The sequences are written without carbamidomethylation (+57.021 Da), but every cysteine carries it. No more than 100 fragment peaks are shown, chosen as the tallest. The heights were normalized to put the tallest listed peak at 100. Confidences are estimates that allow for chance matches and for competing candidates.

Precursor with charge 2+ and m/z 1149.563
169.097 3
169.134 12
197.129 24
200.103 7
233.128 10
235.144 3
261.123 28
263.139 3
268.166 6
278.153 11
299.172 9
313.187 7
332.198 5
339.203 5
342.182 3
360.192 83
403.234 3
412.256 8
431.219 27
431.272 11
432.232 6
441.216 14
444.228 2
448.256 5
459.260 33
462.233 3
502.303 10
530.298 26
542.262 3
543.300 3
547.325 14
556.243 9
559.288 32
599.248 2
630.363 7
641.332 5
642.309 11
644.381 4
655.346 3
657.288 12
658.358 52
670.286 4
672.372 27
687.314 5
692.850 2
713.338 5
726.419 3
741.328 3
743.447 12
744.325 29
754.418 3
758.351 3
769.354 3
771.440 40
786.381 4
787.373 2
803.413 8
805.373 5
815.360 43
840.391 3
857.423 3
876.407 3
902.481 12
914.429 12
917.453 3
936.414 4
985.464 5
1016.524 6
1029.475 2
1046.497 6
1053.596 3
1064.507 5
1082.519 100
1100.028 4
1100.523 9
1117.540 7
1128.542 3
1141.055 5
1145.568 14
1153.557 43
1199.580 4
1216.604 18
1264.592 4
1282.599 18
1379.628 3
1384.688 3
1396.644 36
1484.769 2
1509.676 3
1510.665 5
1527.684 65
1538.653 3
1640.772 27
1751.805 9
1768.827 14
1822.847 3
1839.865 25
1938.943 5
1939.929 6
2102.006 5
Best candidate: VPYVAQIMNEAPAVASTDYMK - very strong, 99%
Formula: C102H160N24O32S2; Calculated mass: 2297.1072 Da; Intensity explained: 86%; Bond coverage: 19 of 20; Taxon: Photorhabdus laumondii; Neutral mass: 2297.111 Da
Marked peaks: 278.15 -> y2; 441.22 -> y3; 556.24 -> y4; 657.29 -> y5; 744.33 -> y6; 815.36 -> y7; 914.43 -> y8; 985.46 -> y9; 1082.52 -> y10; 1153.56 -> y11; 1282.60 -> y12; 1396.64 -> y13; 1527.68 -> y14; 1640.77 -> y15; 1768.83 -> y16; 1839.87 -> y17; 1938.94 -> y18; 2102.01 -> y19; 1100.03 -> y20^2; 197.13 -> b2; 360.19 -> b3; 459.26 -> b4; 530.30 -> b5; 658.36 -> b6; 771.44 -> b7; 902.48 -> b8; 1016.52 -> b9; 1145.57 -> b10; 1216.60 -> b11; 1384.69 -> b13; 261.12 -> y2-NH3; 1064.51 -> y10-H2O; 1264.59 -> y12-H2O; 1379.63 -> y13-NH3; 1509.68 -> y14-H2O; 1510.67 -> y14-NH3; 1751.81 -> y16-NH3; 876.41 -> y16-NH3^2; 1822.85 -> y17-NH3; 342.18 -> b3-H2O; 641.33 -> b6-NH3; 754.42 -> b7-NH3; 1128.54 -> b10-NH3; 1199.58 -> b11-NH3; 169.13 -> a2; 332.20 -> a3; 431.27 -> a4; 502.30 -> a5; 630.36 -> a6; 743.45 -> a7; 1141.06 -> p-NH3^2; 169.10 -> int AP; 200.10 -> int AQ; 235.14 -> int YV-CO; 263.14 -> int YV; 268.17 -> int PAV; 299.17 -> int VAQ; 313.19 -> int AQI; 339.20 -> int APAV; 412.26 -> int VAQI; 444.23 -> int AQIM; 462.23 -> int YVAQ; 559.29 -> int PYVAQ; 672.37 -> int PYVAQI; 1100.52 -> y20^2+i; 1939.93 -> y18+i

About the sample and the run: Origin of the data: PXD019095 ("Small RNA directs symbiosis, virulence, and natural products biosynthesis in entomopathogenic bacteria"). Species of origin: Photorhabdus laumondii. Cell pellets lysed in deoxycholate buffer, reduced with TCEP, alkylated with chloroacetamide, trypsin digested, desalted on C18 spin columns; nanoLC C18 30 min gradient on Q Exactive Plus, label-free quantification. Peptides were generated by digestion with trypsin.